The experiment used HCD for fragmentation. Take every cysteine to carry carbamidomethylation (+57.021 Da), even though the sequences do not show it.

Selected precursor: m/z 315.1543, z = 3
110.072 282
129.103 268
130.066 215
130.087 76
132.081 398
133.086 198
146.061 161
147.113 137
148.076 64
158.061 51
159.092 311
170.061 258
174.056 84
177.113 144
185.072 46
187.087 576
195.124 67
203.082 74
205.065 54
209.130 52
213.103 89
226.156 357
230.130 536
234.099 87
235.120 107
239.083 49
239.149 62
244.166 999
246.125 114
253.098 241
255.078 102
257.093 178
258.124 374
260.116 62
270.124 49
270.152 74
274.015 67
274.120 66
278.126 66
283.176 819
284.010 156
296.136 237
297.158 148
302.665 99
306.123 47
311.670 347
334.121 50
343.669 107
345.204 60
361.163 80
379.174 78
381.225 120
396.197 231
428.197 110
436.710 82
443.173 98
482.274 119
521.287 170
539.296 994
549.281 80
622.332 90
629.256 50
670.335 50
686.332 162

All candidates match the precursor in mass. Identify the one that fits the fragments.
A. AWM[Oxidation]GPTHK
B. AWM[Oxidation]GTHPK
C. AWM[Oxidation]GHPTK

B: AWM[Oxidation]GTHPK. Ion types: b and y; matched: 8 for A, 10 for B and 8 for C.

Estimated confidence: very strong
Marked peaks: y2+ 244.166 | y5+ 539.296 | a2+ 230.130 | b2+ 258.124 | y2-H2O+ 226.156 | y6-CH4SO++ 311.670 | imm. W 159.092 | imm. H 110.072 | y1-H2O+ 129.103 | internal-GTH 296.136 | y5-H2O+ 521.287 | y6+ 686.332 | y1+ 147.113 | y3+ 381.225 | y4+ 482.274 | y7-NH3++ 428.197 | y6++ 343.669 | internal-M[Oxidation]GTH 443.173 | y6-CH4SO+ 622.332 | y7++ 436.710 | y1-NH3+ 130.087 | y5++ 270.152 | internal-GTH-H2O 278.126